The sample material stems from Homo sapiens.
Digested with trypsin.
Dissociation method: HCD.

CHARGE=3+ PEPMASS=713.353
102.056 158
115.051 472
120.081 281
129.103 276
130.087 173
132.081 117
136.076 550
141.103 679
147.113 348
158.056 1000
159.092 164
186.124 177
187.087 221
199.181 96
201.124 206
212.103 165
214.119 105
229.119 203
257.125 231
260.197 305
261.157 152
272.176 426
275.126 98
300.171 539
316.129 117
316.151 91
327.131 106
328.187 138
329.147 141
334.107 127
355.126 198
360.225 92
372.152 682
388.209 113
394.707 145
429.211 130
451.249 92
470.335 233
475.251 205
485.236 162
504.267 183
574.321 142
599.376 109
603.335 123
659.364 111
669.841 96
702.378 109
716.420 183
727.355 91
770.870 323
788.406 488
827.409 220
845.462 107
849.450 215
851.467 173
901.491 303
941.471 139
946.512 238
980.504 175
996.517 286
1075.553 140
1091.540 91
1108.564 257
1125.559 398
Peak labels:
b1: 158.056
b3: 372.152
y1: 147.113
y13(2+): 770.870
y2: 260.197
y1-18: 129.103
y9: 1108.564
y4: 470.335
b2: 257.125
y14(2+): 827.409
b3-17: 355.126
y8: 980.504
y7: 851.467
y1-17: 130.087
b4: 485.236
immonium E: 102.056
y16(2+): 941.471
internal VDL: 328.187
internal SDM: 334.107
y5: 599.376
y11(2+): 669.841
y9-17: 1091.540
internal LSD: 316.151
y12(2+): 727.355
Top hit: [+43.0058]-NVDLLSDMVQEHDEPILK, probability 99%
PTMs: carbamylation on the N-terminus; Chemical formula: C91H148N24O33S; Calculated monoisotopic mass: 2137.0361 Da; Explained intensity: 40%; Source protein: Nucleosome assembly protein 1-like 1 (NAP1L1, P55209); Location: 177-194; Species: Homo sapiens; Order not shown by the fragments: M8-V9, H12-D13, P15-I16